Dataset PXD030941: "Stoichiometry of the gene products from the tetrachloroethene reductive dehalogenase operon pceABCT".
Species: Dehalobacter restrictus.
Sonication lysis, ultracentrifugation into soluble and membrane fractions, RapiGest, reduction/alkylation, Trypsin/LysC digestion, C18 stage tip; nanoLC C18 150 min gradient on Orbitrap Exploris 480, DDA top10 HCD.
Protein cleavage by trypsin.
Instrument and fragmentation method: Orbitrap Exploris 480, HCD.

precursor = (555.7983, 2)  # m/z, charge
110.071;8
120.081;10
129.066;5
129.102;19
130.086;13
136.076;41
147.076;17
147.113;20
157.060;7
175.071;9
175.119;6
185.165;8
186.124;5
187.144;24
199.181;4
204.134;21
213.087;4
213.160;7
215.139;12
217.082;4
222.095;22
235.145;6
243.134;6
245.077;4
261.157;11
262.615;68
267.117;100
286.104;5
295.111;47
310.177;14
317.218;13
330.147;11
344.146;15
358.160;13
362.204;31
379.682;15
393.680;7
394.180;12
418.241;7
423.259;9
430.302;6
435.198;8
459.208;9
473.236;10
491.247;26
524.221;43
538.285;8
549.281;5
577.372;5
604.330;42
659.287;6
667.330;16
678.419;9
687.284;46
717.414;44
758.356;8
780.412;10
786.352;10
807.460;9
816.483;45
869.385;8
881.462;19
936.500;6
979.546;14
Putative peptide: MYVIIETGGK
P(correct): 0.99
Modifications: none | Chemical formula: C50H83N11O15S | Mass error: +2.7 ppm | Backbone bonds with an ion: 9 of 9 | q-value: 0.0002 | Protein match: Large ribosomal subunit protein bL21 (rplU, A0A857DFP0) | Position in protein: 1-10 | Precursor neutral mass: 1109.582 Da | Residues whose order the peaks leave open: none
Marked peaks:
ion	m/z
y1-H2O	129.102
y1-NH3	130.086
immonium Y	136.076
y1	147.113
int VI-CO	185.165
y2-H2O	186.124
y2	204.134
int VI	213.160
int IE-CO	215.139
int IE	243.134
y3	261.157
a2	267.117
b2	295.111
y4	362.204
b3	394.180
y5-H2O	473.236
y5	491.247
y6	604.330
y7	717.414
y8	816.483
y9	979.546
Looks chimeric with: HRDDYVTLEDLYK (3+), giving y2 310.177, y3 423.259, b4 524.221, y4 538.285, y5 667.330, b5 687.284, y6 780.412, b6 786.352, y7 881.462